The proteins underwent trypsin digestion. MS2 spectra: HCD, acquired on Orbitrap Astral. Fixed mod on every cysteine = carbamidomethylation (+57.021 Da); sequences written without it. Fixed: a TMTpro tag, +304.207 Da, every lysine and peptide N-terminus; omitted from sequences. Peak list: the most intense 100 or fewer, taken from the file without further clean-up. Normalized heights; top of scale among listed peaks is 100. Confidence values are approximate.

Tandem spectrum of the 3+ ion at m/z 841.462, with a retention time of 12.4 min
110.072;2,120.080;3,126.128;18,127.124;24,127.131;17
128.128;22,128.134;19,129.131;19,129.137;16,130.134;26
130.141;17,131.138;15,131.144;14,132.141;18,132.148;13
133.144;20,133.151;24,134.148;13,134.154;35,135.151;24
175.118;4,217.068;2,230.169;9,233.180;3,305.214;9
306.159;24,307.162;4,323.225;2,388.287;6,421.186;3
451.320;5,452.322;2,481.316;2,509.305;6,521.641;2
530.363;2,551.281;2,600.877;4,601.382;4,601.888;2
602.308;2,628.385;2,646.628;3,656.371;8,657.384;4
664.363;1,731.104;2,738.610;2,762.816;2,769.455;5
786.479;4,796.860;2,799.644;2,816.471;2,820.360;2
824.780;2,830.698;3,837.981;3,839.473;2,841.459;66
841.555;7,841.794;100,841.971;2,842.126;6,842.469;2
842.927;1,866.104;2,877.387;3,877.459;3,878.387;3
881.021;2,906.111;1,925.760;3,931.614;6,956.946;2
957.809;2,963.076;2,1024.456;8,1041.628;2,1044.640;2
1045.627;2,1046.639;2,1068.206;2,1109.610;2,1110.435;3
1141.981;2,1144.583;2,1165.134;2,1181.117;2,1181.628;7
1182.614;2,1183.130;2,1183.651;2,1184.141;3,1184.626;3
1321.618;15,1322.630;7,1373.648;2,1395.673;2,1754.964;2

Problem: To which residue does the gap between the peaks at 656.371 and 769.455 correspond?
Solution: Gap of 113.084 observed, consistent with residue mass 113.084 for leucine or isoleucine (L/I).

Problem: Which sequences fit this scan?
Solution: GFFIKPTVFGGVQDDMR 0.99

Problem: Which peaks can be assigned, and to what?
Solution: 175.12 = y1, 306.16 = y2, 421.19 = y3, 820.36 = y7, 877.39 = y8, 1024.46 = y9, 1321.62 = y12, 877.46 = y13(2+), 509.31 = b2, 656.37 = b3, 769.46 = b4, 601.38 = b5(2+), 841.46 = p(3+), 120.08 = F immonium, 305.21 = intact tag, 126.13 = reporter, 127.12 = reporter, 127.13 = reporter, 128.13 = reporter, 128.13 = reporter, 129.13 = reporter, 129.14 = reporter, 130.13 = reporter, 130.14 = reporter, 131.14 = reporter, 131.14 = reporter, 132.14 = reporter, 132.15 = reporter, 133.14 = reporter, 133.15 = reporter, 134.15 = reporter, 134.15 = reporter, 135.15 = reporter, 307.16 = y2 M+1, 601.89 = b5(2+) M+1, 841.79 = p(3+) M+1, 842.13 = p(3+) M+2, 878.39 = y8 M+1, 1322.63 = y12 M+1

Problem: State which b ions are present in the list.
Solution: b2, b3, b4 and b5.

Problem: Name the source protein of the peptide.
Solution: Aldehyde dehydrogenase X, mitochondrial (ALDH1B1, P30837), residues 395 to 411.

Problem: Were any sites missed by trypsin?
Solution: None.